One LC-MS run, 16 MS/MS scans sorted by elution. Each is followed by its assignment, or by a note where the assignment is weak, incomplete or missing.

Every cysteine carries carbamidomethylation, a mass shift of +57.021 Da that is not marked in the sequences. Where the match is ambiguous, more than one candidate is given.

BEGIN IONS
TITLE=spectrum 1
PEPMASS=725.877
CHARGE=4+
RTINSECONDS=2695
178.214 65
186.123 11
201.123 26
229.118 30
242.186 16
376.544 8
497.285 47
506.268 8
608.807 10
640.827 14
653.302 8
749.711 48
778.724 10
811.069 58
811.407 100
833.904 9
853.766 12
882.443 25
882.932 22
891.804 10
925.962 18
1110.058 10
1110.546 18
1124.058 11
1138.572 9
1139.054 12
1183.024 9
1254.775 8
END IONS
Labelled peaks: y22^3 M+1 811.407 | y22^3 811.069 | y20^3 749.711 | y4 497.285 | b2 229.118 | a2 201.123 | y16^2 882.443 | y17^2 925.962 | int. LK 242.186 | y23^3 853.766 | y20^2 1124.058 | int. GK 186.123 | y21^3 778.724 | b20^2 1110.058 | b21^2 1138.572 | y15^2 833.904 | y9^2 506.268
Candidate: DILKPSPGK(gg)SPGTRPEDEAEGKPPQR, 45% / DILK(gg)PSPGKSPGTRPEDEAEGKPPQR, 40%
Localization is not certain.

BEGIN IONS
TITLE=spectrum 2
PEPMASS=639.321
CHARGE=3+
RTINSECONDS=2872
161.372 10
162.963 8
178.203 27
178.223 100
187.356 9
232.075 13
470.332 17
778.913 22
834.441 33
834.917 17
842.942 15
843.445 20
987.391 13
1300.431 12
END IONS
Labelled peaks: y13-17^2 834.441 | y12^2 778.913 | y13^2 M+1 843.445 | y4 470.332 | y13^2 842.942 | b2 232.075
Candidate: ACQCEGK(gg)DNRIPLLK, 60%

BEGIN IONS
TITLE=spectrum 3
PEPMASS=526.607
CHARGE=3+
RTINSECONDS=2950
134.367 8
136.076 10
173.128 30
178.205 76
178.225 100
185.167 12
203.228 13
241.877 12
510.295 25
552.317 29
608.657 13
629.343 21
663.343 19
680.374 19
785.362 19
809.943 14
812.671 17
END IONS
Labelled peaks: a2 173.128 | y3 552.317 | y4-17 663.343 | y4 680.374 | b7 785.362 | immonium Y 136.076
Candidate: SLGHFENLQK(gg)YK, 80% / SLGHFENLQKYK(gg), 10%
Localization is not certain.

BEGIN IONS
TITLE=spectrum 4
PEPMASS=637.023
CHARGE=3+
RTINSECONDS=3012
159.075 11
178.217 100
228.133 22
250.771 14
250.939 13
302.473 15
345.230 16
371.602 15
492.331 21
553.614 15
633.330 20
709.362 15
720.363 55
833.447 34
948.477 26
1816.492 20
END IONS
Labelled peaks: y5 720.363 | y6 833.447 | y7 948.477 | b4 492.331 | y4 633.330 | y12^2 709.362
Candidate: KHLLPVTTADLSSK(gg)ER, 90%

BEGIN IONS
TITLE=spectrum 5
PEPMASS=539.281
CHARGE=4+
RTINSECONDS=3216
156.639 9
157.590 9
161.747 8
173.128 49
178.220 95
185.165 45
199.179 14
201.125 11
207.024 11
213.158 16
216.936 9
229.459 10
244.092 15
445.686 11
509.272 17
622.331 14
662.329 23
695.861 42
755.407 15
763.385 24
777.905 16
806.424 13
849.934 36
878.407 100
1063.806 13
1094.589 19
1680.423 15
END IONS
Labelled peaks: a2 185.165 | y14^2 849.934 | y8 1094.589 | y4 509.272 | b2 213.158 | y12^2 777.905 | y6 755.407 | y13^2 806.424 | y2-17 201.125
Candidate: LVDQSGPPHEPK(gg)FVYQAK, 90%

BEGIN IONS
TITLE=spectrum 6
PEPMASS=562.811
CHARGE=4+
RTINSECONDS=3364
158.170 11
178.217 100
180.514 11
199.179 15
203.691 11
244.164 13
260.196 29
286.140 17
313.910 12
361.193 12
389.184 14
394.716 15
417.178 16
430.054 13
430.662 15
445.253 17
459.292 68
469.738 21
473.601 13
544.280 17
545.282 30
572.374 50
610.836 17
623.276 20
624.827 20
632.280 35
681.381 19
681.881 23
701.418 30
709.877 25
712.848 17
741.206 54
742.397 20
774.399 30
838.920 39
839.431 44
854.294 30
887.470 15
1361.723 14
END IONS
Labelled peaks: y4 459.292 | y5 572.374 | b13^2 838.920 | b12^2 774.399 | y6 701.418 | y2 260.196 | b11^2 709.877 | b10^2 M+1 681.881 | b9^2 624.827 | b10^2 681.381 | y8 887.470 | b10 1361.723 | b11^3 473.601
Candidate: VQQM(ox)HRPK(gg)LIGEELAQLK, 90%

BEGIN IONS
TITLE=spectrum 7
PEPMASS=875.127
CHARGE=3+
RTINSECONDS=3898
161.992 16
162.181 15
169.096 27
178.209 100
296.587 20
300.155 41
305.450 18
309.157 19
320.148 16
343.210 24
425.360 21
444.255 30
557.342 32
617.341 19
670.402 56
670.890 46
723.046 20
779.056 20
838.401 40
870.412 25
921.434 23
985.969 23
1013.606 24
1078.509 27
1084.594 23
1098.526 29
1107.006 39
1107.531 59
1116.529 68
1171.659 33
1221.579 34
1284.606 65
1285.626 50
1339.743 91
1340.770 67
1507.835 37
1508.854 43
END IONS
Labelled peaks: y13 1339.743 | b11 1116.529 | b13 1284.606 | y15 1507.835 | y11 1171.659 | y5 557.342 | y4 444.255 | b11-18 1098.526 | b8-17 870.412 | y3 343.210 | y9 1013.606
Candidate: GDKADK(gg)ASASAPAPASATEILLTPAR, 55% / GDK(gg)ADKASASAPAPASATEILLTPAR, 35%
Localization is not certain.

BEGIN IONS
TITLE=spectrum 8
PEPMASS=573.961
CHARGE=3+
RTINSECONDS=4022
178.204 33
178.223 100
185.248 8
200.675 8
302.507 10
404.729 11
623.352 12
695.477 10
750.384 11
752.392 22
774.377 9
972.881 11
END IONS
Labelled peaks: y5 752.392 | y4 623.352 | b7 750.384
Candidate: NPEVPVNFAEFSK(gg)K, 50% / NPEVPVNFAEFSKK(gg), 5%
Localization is not certain.

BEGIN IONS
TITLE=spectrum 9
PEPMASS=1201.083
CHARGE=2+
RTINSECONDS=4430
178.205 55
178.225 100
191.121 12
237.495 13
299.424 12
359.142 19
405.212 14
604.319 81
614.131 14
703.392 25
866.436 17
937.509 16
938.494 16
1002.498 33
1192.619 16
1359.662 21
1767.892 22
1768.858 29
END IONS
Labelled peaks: y6 604.319 | y7 703.392 | y16 1767.892 | y8 866.436 | b3 405.212
Candidate: YLQDNPASGEK(gg)FAYVPFGAGR, 90%

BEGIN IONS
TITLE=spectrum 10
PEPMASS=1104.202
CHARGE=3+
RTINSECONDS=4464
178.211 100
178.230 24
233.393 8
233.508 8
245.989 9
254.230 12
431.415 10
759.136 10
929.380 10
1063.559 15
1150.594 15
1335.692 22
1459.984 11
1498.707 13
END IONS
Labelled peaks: y13 1335.692 | y10 1063.559 | y11 1150.594
Candidate: KVEPWK(gg)EQFFESYYGQSSGLSLEDSKK, 45% / K(gg)VEPWKEQFFESYYGQSSGLSLEDSKK, 15%
Localization is not certain.

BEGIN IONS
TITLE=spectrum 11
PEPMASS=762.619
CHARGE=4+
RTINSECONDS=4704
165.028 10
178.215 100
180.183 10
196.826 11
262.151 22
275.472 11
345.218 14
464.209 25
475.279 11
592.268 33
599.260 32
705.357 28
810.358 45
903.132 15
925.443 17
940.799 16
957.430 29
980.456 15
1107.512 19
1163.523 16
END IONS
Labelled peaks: b7 810.358 | y5 592.268 | b5 599.260 | b8 957.430 | y6 705.357 | y4 464.209 | y2 262.151 | y9 1107.512 | y14^2 925.443
Candidate: CHSLTPNFLQMQLQK(gg)CEILQSDSR, 90%

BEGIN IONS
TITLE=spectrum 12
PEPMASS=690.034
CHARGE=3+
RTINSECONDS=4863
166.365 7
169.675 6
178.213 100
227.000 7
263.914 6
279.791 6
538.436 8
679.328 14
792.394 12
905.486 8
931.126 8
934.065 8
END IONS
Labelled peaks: y6 679.328 | y7 792.394 | y8 905.486
Candidate: EK(gg)VPANPEALLLMASSQR, 60%

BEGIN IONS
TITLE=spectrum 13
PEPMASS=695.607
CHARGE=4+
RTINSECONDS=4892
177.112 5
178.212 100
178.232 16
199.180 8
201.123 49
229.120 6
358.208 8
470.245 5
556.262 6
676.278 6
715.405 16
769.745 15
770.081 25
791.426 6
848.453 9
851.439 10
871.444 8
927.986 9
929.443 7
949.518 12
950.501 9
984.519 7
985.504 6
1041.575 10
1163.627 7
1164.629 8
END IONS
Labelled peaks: a2 201.123 | y19^3 M+1 770.081 | y7 715.405 | y19^3 769.745 | y9 949.518 | b13^2 851.439 | y15^2 927.986 | y14^2 871.444 | y7^2 358.208 | y16^2 984.519 | b2 229.120
Candidate: DIEDPELIIK(gg)HFHEAYPGSVVTR, 90%

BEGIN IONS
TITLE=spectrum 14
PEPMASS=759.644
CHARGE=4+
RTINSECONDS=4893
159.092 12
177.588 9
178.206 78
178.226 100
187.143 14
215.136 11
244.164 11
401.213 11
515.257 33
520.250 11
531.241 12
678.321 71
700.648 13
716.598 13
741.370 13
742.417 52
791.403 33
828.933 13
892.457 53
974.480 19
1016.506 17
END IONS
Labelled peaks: y5 678.321 | y7 892.457 | y6 791.403 | y4 515.257 | b14-18^2 828.933 | y3 401.213
Candidate: K(gg)VEQDTETKITISSLQDLTLYNPER, 35% / KVEQDTETK(gg)ITISSLQDLTLYNPER, 25%
Localization is not certain.

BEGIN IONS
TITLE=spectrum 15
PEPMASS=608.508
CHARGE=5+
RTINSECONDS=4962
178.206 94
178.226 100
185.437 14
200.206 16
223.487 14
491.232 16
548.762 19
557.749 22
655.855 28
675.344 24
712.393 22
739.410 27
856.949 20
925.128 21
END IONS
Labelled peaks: y10^2 655.855 | y6 739.410 | y11^2 712.393 | b11^2 557.749 | y13^2 856.949 | b10-18^2 491.232
Candidate: QDKEGALGEADVIECLSLEK(gg)LVNEHK, 55%

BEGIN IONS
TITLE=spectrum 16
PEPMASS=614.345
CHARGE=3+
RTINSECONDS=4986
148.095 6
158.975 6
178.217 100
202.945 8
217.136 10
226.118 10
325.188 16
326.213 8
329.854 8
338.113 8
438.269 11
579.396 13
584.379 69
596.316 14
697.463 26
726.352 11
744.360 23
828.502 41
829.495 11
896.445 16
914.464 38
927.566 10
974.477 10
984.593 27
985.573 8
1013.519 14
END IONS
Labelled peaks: y5 584.379 | y7 828.502 | b8 914.464 | y9 984.593 | y6 697.463 | b6 744.360 | b8-18 896.445 | int. PQV 325.188 | b9 1013.519 | int. LPQV 438.269 | b6-18 726.352 | y8 927.566 | int. PQ 226.118
Candidate: EK(gg)LSDGIGVMLPQVLK, 90%

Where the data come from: Sample origin: Homo sapiens. Recorded for this sample: strain: HEK293T; material: cells; genotype: mysterin ATPase mutant (K2426A/K2775A) overexpression; extract: K-ε-GG ubiquitin remnant peptide enrichment. Digestion protease: trypsin. For these measurements the instrument was Orbitrap Fusion Lumos and fragmentation was done by HCD.